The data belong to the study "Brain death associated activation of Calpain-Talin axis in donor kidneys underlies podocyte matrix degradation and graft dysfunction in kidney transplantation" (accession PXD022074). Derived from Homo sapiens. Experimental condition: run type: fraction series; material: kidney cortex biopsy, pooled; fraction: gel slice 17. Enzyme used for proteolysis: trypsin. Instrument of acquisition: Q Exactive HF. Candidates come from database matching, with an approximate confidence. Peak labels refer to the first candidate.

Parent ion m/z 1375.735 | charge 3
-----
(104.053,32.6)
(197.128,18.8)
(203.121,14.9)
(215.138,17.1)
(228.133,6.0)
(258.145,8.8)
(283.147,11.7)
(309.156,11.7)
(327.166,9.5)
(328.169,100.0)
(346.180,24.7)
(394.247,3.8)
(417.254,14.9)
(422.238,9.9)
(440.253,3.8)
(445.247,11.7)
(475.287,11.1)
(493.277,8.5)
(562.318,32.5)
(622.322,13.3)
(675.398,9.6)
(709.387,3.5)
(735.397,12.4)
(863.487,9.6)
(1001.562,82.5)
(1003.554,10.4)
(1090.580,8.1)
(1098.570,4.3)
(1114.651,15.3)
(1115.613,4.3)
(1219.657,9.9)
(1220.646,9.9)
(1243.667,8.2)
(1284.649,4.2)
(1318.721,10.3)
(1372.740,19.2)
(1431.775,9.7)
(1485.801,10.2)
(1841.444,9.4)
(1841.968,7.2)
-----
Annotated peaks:
mz,ion
328.169,b3-H2O
1001.562,y9
104.053,imm. M
562.318,y5
346.180,b3
1372.740,y12
197.128,b2-H2O
215.138,b2
1114.651,y10
417.254,a4
622.322,internal PPNIAE
735.397,b7-H2O
309.156,internal PPN
445.247,b4
475.287,y4
1485.801,y13
422.238,internal PPNI
675.398,y6
327.166,internal PTQ
258.145,y2-NH3
493.277,internal PPNIA
1243.667,y11
1841.968,y16
228.133,internal NI
440.253,internal LPTQ
Assignment: LTMVPPNIAELKNLEVLNFFNNQIEELPTQISSLQK [high, 90%]
Elemental formula: C186H302N46O57S | Calculated mass: 4124.1868 Da | Cleavages seen: 12 of 35 | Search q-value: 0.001 | From protein: Ras suppressor protein 1 (RSU1, Q15404) | Location: 52-87 | Organism: Homo sapiens | Precursor neutral mass: 4124.183 Da | Residues whose order the peaks leave open: L1-T2, P5-F20, N21-Q23, P28-Q30, S33-K36